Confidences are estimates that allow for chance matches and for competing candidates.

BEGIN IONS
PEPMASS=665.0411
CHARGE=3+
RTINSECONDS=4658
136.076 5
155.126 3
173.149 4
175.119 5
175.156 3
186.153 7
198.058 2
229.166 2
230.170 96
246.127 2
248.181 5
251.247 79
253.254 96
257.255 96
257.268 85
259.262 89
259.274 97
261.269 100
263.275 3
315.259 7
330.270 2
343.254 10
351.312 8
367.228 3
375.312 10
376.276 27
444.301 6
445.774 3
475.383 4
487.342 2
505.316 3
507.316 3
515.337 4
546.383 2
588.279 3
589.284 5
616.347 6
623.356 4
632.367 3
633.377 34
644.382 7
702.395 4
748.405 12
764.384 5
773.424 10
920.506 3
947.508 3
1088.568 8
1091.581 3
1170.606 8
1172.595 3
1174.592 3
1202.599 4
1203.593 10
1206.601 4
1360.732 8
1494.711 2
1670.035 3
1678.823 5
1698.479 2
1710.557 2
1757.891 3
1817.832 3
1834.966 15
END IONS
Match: (tmt)-LTAEEK(tmt)DN(deam)QEK(tmt) [0.90]
Modifications: a TMT 6/10/11-plex tag on the N-terminus, a TMT 6/10/11-plex tag on K6, deamidation on N8 and a TMT 6/10/11-plex tag on K11; Calculated mass: 1992.0984 Da; Share of listed intensity explained: 22%; Precursor neutral mass: 1992.101 Da; Residues the ladder does not order: K6-D7
Assignments:
376.276	y1 +K(tmt)
505.316	y2 +E
633.377	y3 +Q
748.405	y4 +N(deam)
343.254	b1 +(tmt)-L
444.301	b2 +T
515.337	b3 +A
644.382	b4 +E
773.424	b5 +E
623.356	b7^2+ +K(tmt)D
1360.732	b8 +N(deam)
616.347	y3-NH3
315.259	a1
487.342	a3
230.170	whole tag

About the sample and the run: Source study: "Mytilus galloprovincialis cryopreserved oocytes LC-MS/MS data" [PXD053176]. Derived from Mytilus galloprovincialis. Conditions of this sample: material: oocytes; multiplexed conditions: seawater control, DMSO 1.5 M, ethylene glycol 1.5 M, each cryoprotectant with flash freezing or monitored slow freezing; fraction: 3. The enzyme used for digestion was trypsin. Measured on LTQ Orbitrap Elite.